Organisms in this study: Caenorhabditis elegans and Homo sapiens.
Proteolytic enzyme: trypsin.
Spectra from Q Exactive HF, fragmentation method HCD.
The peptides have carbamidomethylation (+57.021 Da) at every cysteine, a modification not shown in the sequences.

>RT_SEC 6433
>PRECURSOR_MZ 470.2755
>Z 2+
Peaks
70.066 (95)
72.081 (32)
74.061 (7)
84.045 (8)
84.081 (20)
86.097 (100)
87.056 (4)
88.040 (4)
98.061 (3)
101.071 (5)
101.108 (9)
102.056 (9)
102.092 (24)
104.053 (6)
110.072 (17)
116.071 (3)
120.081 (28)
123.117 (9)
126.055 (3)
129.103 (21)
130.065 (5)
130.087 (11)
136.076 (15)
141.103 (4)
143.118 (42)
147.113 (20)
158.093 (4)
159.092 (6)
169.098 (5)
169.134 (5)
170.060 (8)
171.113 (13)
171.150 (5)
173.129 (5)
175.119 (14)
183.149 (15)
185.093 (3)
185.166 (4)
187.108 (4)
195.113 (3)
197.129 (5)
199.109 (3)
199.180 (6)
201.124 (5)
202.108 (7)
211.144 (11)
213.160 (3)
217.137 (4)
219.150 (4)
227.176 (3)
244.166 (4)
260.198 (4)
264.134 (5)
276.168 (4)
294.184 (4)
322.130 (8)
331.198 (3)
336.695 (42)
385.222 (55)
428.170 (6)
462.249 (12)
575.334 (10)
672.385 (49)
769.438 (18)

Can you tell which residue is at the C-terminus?
Arginine, symbol R.

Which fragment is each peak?
- 175.119: y1
- 276.168: y2
- 462.249: y3
- 575.334: y4
- 672.385: y5
- 336.695: y5^2
- 769.438: y6
- 385.222: y6^2
- 171.113: b2
- 158.093: y1-NH3
- 143.118: a2
- 183.149: int LP-CO
- 195.113: int PP
- 211.144: int LP
- 70.066: imm. P
- 74.061: imm. T
- 86.097: imm. L/I
- 159.092: imm. W

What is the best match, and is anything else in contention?
GLPPLWTR, probability 99%

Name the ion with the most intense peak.
mz=86.097; ion=imm. L/I; description=the immonium ion of leucine or isoleucine